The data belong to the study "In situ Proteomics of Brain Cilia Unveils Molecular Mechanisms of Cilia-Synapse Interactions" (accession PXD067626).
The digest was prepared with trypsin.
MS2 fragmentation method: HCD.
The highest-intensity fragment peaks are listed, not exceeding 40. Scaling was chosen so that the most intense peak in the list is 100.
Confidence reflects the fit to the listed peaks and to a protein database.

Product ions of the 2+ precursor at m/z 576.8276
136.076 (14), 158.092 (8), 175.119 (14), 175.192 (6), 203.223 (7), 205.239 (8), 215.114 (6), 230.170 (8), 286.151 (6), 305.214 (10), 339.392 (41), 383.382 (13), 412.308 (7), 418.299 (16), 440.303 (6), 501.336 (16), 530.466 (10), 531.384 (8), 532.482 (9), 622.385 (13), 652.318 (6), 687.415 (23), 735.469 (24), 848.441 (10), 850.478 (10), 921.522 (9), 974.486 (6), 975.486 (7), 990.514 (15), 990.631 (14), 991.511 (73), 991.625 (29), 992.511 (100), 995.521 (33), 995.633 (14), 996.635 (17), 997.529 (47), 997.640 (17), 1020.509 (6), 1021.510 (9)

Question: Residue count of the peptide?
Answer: Its length is 7 residues.

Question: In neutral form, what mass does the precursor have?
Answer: Neutral mass: 1151.641 Da; formula: (m/z − 1.00728) × 2.

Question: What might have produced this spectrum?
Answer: [+304.2071]-PVWYAGR
Est. probability: 98%
Alternatives: none close

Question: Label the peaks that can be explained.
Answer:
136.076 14 immonium Y
158.092 8 y1-NH3
175.119 14 y1
175.192 6 ?
203.223 7 ?
205.239 8 ?
215.114 6 y2-NH3
230.170 8 ?
286.151 6 y3-NH3
305.214 10 whole tag
339.392 41 ?
383.382 13 ?
412.308 7 ?
418.299 16 ?
440.303 6 ?
501.336 16 b2
530.466 10 ?
531.384 8 ?
532.482 9 ?
622.385 13 ?
652.318 6 y5
687.415 23 b3
735.469 24 ?
848.441 10 ?
850.478 10 b4
921.522 9 b5
974.486 6 ?
975.486 7 ?
990.514 15 ?
990.631 14 ?
991.511 73 ?
991.625 29 ?
992.511 100 ?
995.521 33 ?
995.633 14 ?
996.635 17 ?
997.529 47 ?
997.640 17 ?
1020.509 6 ?
1021.510 9 ?

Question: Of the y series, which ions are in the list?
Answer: y1 and y5.

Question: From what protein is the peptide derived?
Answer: 2-oxoglutarate dehydrogenase complex component E1 (Ogdh, Q60597), residues 982 to 988.